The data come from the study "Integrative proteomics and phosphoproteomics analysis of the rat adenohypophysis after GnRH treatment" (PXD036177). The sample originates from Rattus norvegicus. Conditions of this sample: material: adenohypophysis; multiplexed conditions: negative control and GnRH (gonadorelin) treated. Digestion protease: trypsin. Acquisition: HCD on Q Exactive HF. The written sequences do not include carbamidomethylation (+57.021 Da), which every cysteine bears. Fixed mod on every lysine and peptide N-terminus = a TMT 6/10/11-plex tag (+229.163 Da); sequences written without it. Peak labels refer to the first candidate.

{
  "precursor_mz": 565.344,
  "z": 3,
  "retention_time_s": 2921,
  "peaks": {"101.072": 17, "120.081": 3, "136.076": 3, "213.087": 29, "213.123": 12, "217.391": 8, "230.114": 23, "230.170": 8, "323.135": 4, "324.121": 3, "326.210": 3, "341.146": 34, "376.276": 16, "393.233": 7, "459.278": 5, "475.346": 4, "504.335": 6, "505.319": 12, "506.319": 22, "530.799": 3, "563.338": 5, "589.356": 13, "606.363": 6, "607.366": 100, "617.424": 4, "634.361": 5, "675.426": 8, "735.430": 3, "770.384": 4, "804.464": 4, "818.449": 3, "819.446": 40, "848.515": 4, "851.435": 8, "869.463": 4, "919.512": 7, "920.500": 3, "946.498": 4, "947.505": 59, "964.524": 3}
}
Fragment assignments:
376.276: y1
504.335: y2
617.424: y3
851.435: b5
964.524: b6
101.072: Q immonium
136.076: Y immonium
230.170: tag ion
Proposed sequence: LDTYEILIQK
How sure: 85%
Elemental formula: C73[13C]8H134N14[15N]2O22
Calculated monoisotopic mass: 1693.0068 Da
Protein: Transferrin receptor protein 1 (Tfrc, Q99376)
Location: 571-580
Neutral mass: 1693.010 Da